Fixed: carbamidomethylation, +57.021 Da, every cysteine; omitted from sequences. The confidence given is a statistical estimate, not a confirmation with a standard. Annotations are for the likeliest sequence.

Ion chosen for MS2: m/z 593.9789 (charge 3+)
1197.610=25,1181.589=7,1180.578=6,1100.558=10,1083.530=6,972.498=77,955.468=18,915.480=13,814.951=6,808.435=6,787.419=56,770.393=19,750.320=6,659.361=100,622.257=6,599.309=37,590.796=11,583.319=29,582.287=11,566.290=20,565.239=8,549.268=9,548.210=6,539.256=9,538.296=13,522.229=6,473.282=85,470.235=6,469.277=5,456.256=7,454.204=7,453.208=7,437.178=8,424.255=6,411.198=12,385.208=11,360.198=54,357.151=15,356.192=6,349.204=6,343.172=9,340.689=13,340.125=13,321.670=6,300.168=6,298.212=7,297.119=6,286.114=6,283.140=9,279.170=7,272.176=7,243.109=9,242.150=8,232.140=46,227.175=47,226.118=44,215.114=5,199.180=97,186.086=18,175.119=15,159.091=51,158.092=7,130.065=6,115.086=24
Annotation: y1-NH3+ (158.092); immonium W (159.091); y1+ (175.119); int. QG (186.086); a2+ (199.180); y2-NH3+ (215.114); int. PQ (226.118); b2+ (227.175); y2+ (232.140); int. LQ (242.150); int. AGN (243.109); int. WL-CO (272.176); int. PQG (283.140); int. GNN (286.114); b3+ (298.212); int. WL (300.168); y5-NH3++ (321.670); y3-NH3+ (343.172); int. LAGN (356.192); int. AGNN (357.151); y3+ (360.198); int. PQGQ (411.198); int. NNPQ (454.204); y4-NH3+ (456.256); b5+ (469.277); y4+ (473.282); int. PQGQQ (539.256); b6-NH3+ (566.290); b6+ (583.319); y10-NH3++ (590.796); y10++ (599.309); y5+ (659.361); y6-NH3+ (770.393); y6+ (787.419); b8+ (808.435); y7+ (915.480); y8-NH3+ (955.468); y8+ (972.498); y9-NH3+ (1083.530); y9+ (1100.558); y10-NH3+ (1180.578); y10-NH3+ 13C (1181.589); y10+ (1197.610)
Match: LLAGNNPQGQQWLQGR
Certainty: low
Could also be: LIAGNNPQGQQWLQGR, low
These differ only by I and L, which have the same mass.

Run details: Recorded for this sample: organism: Brassica napus; material: rapeseed protein isolate; extract: alkaline extraction, acid precipitation, soluble at pH 7.2, ultrafiltration 3 kDa. Protease used: trypsin. Instrument = Orbitrap Exploris 480; fragmentation = HCD.